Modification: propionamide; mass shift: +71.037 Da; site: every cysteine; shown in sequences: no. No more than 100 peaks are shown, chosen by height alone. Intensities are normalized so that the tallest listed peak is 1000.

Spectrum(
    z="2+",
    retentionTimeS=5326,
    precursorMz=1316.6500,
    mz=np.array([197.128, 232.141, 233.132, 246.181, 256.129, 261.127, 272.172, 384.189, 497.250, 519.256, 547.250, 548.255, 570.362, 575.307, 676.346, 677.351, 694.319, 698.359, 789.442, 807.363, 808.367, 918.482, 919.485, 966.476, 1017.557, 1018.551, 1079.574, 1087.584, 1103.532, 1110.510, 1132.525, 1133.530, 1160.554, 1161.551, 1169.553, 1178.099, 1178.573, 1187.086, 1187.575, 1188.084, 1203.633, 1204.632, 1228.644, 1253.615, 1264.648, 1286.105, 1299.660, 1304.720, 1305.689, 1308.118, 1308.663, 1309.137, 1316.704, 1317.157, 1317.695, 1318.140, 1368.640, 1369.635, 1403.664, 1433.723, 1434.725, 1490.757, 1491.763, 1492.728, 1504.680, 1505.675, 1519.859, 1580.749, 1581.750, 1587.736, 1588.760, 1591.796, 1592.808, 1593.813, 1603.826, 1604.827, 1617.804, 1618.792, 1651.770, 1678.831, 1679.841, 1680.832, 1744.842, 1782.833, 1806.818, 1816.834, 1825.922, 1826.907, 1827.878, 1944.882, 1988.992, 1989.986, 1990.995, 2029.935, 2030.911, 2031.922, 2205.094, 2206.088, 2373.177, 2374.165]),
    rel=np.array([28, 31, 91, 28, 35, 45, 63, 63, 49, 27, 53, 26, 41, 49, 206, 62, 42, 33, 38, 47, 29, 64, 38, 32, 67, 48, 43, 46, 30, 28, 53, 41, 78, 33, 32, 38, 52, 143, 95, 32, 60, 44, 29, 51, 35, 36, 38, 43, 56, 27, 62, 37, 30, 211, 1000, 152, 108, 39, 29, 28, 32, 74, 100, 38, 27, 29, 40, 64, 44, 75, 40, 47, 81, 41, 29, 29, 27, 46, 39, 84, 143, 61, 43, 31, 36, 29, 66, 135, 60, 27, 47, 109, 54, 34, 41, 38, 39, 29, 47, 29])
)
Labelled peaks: y2 246.181, y5 575.307, y6 676.346, y7 789.442, y8 918.482, y9 1017.557, y11 1203.633, y12 1304.720, y13 1433.723, y14 1490.757, y15 1591.796, y16 1678.831, y17 1825.922, y18 1988.992, b2 261.127, b7 807.363, b2-CH4SO 197.128, a2 233.132, precursor-NH3 2+ 1308.118, int PAS 256.129, int PASQ 384.189, int PASQY 547.250, int PASQYF 694.319, int PASQY M+1 548.255, y6 M+1 677.351, b7 M+1 808.367, y8 M+1 919.485, y9 M+1 1018.551, y11 M+1 1204.632, y13 M+1 1434.725, y14 M+1 1491.763, y15 M+1 1592.808, y15 M+2 1593.813, y16 M+1 1679.841, y16 M+2 1680.832, y18 M+1 1989.986, y18 M+2 1990.995
Candidates: {"M(+15.99)IPASQYFSTGETSVVELTAEEVK": "confident, 99%"}
Mass error: +8.7 ppm | Source protein: Mitochondrial 10-formyltetrahydrofolate dehydrogenase (ALDH1L2, Q3SY69) | Position in protein: 320-343 | Organism: Homo sapiens | Neutral mass: 2631.285 Da | Order not fixed by the main ion series: M1-I2, P3-Q6, S14-V15, A20-E22, V23-K24

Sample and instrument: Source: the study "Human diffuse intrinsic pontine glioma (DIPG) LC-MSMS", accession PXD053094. Organism: Homo sapiens. Recorded for this sample: material: anti-Flag immunoprecipitate from whole-cell lysate; extract: Flag affinity pull-down, SDS-PAGE gel bands. Cleavage enzyme: trypsin. Fragmentation: HCD; instrument: Q Exactive HF.